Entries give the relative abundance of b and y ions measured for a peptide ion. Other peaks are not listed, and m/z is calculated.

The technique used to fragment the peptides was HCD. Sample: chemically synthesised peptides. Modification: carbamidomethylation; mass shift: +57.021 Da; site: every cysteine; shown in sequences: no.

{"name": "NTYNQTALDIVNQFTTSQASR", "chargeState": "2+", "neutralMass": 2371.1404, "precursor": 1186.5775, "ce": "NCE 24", "moz": [175.119,262.151,333.188,548.279,621.263,649.326,750.374,793.348,897.442,906.432,940.479,1021.458,1025.501,1079.032,1134.543,1139.544,1238.612,1351.696,1466.723,1579.807,1650.845,1751.892], "RelativeIntensity": [24,17,21,44,30,43,50,21,54,18,22,29,28,17,36,85,100,39,83,26,39,59], "ion": ["y1","y2","y3","y5","b5","y6","y7","b7","y8","b8","y17++","b9","y9","y19++","b10","y10","y11","y12","y13","y14","y15","y16"]}

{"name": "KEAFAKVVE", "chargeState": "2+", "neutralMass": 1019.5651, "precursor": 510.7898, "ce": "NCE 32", "moz": [148.060,247.129,258.145,329.182,338.195,387.729,437.263,474.292,476.250,545.329,547.287,675.382,692.398,763.435,774.451,873.519,892.477], "RelativeIntensity": [73,100,18,16,8,58,45,22,12,32,65,64,23,57,70,14,48], "ion": ["y1","y2","b2","b3","b6++","b7++","b8++","y4","b4","y5","b5","b6","y6","y7","b7","b8","y8"]}

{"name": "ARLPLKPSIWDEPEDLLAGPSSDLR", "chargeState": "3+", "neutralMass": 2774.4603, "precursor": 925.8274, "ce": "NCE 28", "moz": [175.119,228.146,288.203,337.677,341.230,388.761,403.230,432.277,488.819,490.262,551.366,577.294,581.858,639.372,674.347,679.461,685.352,703.893,731.368,752.420,802.405,816.941,863.546,874.454,915.489,930.996,976.630,987.538,1023.057,1028.573,1049.010,1051.568,1143.600,1143.610,1162.709,1244.640,1272.643,1277.736,1369.696,1406.779,1498.738,1613.765,1799.845], "RelativeIntensity": [8,14,47,4,14,2,2,2,5,3,25,3,4,30,35,46,15,23,100,4,97,8,2,44,52,29,9,18,12,18,4,5,17,17,3,6,8,15,51,24,10,8,3], "ion": ["y1","b2","y2","y6++","b3","b7++","y3","b8++","b9++","y4","b5","y5","b10++","b11++","y6","b6","y13++","b12++","y7","b13++","y8","b14++","b8","b15++","y9","b16++","b9","b17++","b18++","y10","y19++","b19++","y11","b21++","b10","b23++","y12","b11","y13","b12","y14","y15","y16"]}

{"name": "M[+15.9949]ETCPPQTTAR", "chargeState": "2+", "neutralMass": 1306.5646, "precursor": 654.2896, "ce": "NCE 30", "moz": [175.119,277.085,347.204,378.133,385.711,448.251,465.727,516.251,538.164,673.363,770.416,930.446,1031.494,1160.536], "RelativeIntensity": [3,34,4,20,25,5,3,4,15,13,100,32,27,3], "ion": ["y1","b2","y3","b3","y7++","y4","y8++","y9++","b4","y6","y7","y8","y9","y10"]}

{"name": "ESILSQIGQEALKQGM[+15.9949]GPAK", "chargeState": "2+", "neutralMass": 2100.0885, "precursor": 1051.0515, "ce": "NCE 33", "moz": [147.113,217.082,315.203,330.166,372.224,443.250,519.260,530.282,573.303,576.281,658.341,665.843,704.340,722.385,771.425,786.414,829.930,832.435,886.472,943.014,945.519,956.505,986.530,1016.556,1085.547,1145.598,1156.584,1273.657,1330.678,1443.762,1571.821,1658.853], "RelativeIntensity": [4,25,14,73,35,28,4,7,2,36,28,14,35,14,20,11,28,43,24,7,27,3,3,37,8,28,3,12,100,34,4,13], "ion": ["y1","b2","y3","b3","y4","b4","y5","b5","y11++","y6","b6","y13++","y7","y14++","b7","y15++","y16++","y8","y17++","y18++","y9","b9","y19++","y10","b10","y11","b11","y12","y13","y14","y15","y16"]}

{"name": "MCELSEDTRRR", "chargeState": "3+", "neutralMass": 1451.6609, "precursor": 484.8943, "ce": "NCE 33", "moz": [175.119,292.078,294.688,331.220,352.202,416.723,421.121,460.239,516.781,581.302,588.369,661.318], "RelativeIntensity": [35,19,44,2,8,2,8,25,45,82,1,100], "ion": ["y1","b2","y4++","y2","y5++","y6++","b3","y7++","y8++","y9++","y4","y10++"]}